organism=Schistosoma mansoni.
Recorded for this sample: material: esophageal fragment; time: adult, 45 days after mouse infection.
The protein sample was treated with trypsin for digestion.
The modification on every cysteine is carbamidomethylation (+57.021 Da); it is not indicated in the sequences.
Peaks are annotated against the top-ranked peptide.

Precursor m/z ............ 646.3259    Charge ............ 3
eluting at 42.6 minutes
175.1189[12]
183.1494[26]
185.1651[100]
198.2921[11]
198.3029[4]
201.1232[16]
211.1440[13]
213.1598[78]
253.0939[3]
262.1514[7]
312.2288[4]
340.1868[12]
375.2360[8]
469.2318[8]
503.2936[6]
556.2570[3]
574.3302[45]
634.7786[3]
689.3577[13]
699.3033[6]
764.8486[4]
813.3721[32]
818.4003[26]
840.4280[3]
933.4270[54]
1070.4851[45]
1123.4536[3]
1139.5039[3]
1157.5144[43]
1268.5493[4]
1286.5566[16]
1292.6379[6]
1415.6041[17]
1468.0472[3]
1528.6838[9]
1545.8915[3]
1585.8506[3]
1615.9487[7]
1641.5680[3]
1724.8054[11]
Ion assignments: 175.1189 y(1), 262.1514 y(2), 375.2360 y(3), 503.2936 y(4), 574.3302 y(5), 689.3577 y(6), 818.4003 y(7), 933.4270 y(8), 1070.4851 y(9), 1157.5144 y(10), 1286.5566 y(11), 1415.6041 y(12), 1528.6838 y(13), 764.8486 y(13)(2+), 813.3721 y(14)(2+), 1724.8054 y(15), 213.1598 b(2), 312.2288 b(3), 1139.5039 y(10)-H2O, 1268.5493 y(11)-H2O, 634.7786 y(11)-H2O(2+), 699.3033 y(12)-H2O(2+), 185.1651 a(2), 183.1494 internal PL-CO, 201.1232 internal LS, 211.1440 internal PL, 253.0939 internal HD, 340.1868 internal PLE, 469.2318 internal PLEE, 556.2570 internal PLEES
Possible peptides: {"VIVPLEESHDEDAQLSR": 0.99}
Modified residues: none
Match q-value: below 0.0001
Measured neutral mass: 1935.956 Da